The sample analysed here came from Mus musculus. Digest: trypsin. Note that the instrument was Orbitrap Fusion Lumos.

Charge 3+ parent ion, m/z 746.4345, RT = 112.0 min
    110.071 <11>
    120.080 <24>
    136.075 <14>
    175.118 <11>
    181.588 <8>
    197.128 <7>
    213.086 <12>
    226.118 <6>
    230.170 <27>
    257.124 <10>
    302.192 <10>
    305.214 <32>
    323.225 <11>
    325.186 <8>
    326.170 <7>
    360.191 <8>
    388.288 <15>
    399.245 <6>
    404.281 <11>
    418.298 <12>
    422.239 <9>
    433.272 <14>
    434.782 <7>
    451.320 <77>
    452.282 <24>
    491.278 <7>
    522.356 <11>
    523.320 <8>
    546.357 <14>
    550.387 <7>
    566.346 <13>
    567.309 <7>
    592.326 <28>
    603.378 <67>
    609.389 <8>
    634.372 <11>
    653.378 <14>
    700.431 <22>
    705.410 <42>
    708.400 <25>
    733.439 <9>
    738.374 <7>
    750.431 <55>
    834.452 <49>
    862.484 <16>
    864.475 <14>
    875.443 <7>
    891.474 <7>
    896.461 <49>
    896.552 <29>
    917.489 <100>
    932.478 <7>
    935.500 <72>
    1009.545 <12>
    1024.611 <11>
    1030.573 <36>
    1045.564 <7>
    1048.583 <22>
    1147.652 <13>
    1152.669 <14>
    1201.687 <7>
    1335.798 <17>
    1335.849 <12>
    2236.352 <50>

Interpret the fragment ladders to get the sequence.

The precursor sits at m/z 746.4345 with charge 3+, so the neutral mass is 2236.282 Da.

In the y series, reading runs from the C-terminus and begins at water plus a proton (19.018):
y1 451.320: +432.302 = K(+304.21)
y2 566.346: +115.026 = D
y3 653.378: +87.032 = S
y4 750.431: +97.053 = P
y5 864.475: +114.044 = N
Remaining mass between the last y ion and MH+: 1372.81 = a stretch that the mass alone does not identify

b-ion ladder, read starting at the N-terminus, from a single proton (1.007):
b? 491.278: +490.271 = a gap, perhaps W, or A + D, or E + G, after taking off the terminal +304.21
b? 592.326: +101.048 = T
b? 705.410: +113.084 = L/I
b? 834.452: +129.042 = E
b? 935.500: +101.048 = T
b? 1048.583: +113.083 = L/I
b? 1147.652: +99.069 = V

Across the two ladders, b 1147.652 to the complement of y 864.475: 226.17 = possibly L/I + L/I

Putting the steps together: [490.271 Da]TLETLV[226.17 Da]NPSDK[+304.2071]. This is not a full sequence. Read L as L or I.

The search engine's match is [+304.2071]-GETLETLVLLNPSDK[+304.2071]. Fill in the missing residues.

The gap of 490.271 is [+304.2071]-GE, calculated 490.271.
The gap of 226.17 is LL, calculated 226.168.
The peptide's calculated mass is 2236.281 Da.

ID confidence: firm
Annotated peaks: 305.214 -> intact tag, 325.186 -> internal LNP, 451.320 -> y(1), 491.278 -> b(2), 566.346 -> y(2), 592.326 -> b(3), 653.378 -> y(3), 705.410 -> b(4), 750.431 -> y(4), 834.452 -> b(5), 864.475 -> y(5), 917.489 -> b(6)-H2O, 935.500 -> b(6), 1030.573 -> b(7)-H2O, 1048.583 -> b(7), 1147.652 -> b(8)